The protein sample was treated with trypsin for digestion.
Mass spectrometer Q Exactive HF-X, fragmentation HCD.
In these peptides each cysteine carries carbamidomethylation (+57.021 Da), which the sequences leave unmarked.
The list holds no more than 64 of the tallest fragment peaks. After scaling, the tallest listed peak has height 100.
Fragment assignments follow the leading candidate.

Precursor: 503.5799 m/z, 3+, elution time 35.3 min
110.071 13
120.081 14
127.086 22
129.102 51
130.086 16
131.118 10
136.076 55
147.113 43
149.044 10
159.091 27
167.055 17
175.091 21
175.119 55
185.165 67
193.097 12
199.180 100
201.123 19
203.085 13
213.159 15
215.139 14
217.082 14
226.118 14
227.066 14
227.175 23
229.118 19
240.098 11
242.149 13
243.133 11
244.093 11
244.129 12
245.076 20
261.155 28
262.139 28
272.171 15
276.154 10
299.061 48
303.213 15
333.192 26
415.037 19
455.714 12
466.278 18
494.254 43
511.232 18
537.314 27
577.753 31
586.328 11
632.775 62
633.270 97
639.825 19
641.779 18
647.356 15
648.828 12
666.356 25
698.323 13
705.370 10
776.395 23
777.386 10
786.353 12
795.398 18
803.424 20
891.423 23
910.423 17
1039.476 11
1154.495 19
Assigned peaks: nothing assigned
Interpretation: not identified